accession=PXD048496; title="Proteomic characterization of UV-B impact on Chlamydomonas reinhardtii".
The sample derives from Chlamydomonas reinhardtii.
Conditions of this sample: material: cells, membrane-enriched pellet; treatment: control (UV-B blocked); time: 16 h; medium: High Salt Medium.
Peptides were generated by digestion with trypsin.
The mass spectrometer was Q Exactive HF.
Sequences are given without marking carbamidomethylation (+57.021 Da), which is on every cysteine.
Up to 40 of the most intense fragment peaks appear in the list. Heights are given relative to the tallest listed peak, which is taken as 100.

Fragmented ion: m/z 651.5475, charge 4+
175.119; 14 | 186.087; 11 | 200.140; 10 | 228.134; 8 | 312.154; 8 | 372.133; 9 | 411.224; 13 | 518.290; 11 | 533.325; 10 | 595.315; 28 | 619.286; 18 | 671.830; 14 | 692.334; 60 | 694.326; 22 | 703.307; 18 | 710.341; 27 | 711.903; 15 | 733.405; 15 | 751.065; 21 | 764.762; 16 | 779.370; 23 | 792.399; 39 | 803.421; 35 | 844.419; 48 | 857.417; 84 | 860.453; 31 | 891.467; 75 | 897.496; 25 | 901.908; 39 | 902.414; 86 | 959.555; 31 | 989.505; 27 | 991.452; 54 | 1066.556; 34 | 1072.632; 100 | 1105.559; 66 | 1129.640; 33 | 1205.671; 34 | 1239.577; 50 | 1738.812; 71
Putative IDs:
#1 GQNLVECPNCKADM(ox)IFDEYKR	0.90
Mods: oxidation on M14
Elemental formula: C109H171N31O37S3
Calculated mass: 2602.1614 Da
Mass error: -0.2 ppm
Share of listed intensity explained: 25%
Cleavages seen: 6 of 20
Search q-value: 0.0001
Protein match: Uncharacterized protein (CHLRE_07g340200v5, A8ITK6)
Residues: 278-298
Protein's organism: Chlamydomonas reinhardtii
Measured neutral mass: 2602.161 Da
Residues the ladder does not order: G1-Q2, N3-C7, P8-I15, E18-K20
Peak assignments:
- y1, 175.119
- b2, 186.087
- y4, 595.315
- y5-H2O, 692.334
- y5, 710.341
- y6, 857.417
- y14++, 901.908
- y14-CH4SO, 1738.812